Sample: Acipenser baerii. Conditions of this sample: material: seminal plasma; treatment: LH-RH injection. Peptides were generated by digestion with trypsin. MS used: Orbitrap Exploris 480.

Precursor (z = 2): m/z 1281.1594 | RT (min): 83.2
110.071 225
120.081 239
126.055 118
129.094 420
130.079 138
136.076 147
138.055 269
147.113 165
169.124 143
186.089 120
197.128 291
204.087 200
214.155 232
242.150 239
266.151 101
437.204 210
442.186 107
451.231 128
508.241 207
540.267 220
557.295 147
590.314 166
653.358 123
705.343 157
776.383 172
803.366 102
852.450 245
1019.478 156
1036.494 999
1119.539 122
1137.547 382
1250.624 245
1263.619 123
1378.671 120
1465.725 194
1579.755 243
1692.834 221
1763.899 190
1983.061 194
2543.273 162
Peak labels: y1 +K (147.113); y5 (590.314); y6 +D (705.343); y7 +A (776.383); y9 +PY (1036.494); y10 +T (1137.547); y11 +L (1250.624); y12 +Q (1378.671); y13 +S (1465.725); y14 +N (1579.755); y15 +L (1692.834); y16 +A (1763.899); b2 +QL (242.150); b5 +LSD (557.295); y9-NH3 (1019.478); y10-H2O (1119.539); b5-NH3 (540.267); b6-NH3 (653.358); b8-NH3 (852.450); a2 (214.155); immonium Y (136.076)
ID: QLLSDLQALNSQLTPYADELNSK (0.99)
Modified residues: none | Chemical formula: C111H181N29O40 | Monoisotopic mass: 2560.3021 Da | Error: +0.9 ppm | Share of listed intensity explained: 58% | Backbone bonds with an ion: 14 of 22 | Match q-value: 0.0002 | Measured neutral mass: 2560.304 Da